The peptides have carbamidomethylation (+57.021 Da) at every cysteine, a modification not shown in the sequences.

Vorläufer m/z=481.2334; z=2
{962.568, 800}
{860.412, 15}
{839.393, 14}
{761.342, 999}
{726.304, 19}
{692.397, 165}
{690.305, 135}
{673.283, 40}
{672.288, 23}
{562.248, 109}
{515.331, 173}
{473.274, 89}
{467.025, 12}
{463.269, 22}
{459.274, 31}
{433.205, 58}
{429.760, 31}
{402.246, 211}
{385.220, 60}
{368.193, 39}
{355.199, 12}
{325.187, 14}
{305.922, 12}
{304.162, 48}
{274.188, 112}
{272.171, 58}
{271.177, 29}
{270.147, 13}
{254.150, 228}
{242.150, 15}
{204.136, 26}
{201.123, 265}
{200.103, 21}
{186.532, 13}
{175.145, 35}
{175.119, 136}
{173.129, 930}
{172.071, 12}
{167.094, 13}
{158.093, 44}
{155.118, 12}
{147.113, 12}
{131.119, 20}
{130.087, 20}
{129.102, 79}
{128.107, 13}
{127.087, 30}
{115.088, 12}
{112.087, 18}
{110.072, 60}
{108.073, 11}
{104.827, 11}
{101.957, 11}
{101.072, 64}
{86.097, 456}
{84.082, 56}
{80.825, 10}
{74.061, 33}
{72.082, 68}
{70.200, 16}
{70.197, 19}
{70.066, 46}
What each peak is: {"175.119": "y1", "304.162": "y2", "433.205": "y3", "562.248": "y4", "690.305": "y5", "761.342": "y6", "860.412": "y7", "201.123": "b2", "158.093": "y1-NH3", "673.283": "y5-NH3", "254.150": "b3-H2O", "74.061": "a1", "173.129": "a2", "200.103": "internal AQ", "72.082": "Imm-V", "101.072": "Imm-Q", "112.087": "Imm-R-NH3"}
Potential peptides:
* TVAQEEER, probability 99%
Explained intensity: 52%
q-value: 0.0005

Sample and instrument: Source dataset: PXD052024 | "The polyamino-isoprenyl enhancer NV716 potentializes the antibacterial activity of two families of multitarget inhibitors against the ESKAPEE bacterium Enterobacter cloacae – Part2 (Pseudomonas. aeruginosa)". Taxonomy: Pseudomonas aeruginosa BWHPSA046. Recorded for this sample: strain: PAO1; material: total cell lysate; extract: streptavidin enrichment of desthiobiotin-clicked proteins. The digesting enzyme was trypsin. Source instrument: Q Exactive Plus. Fragment peaks have been charge-reduced to 1+ wherever their charge could be determined.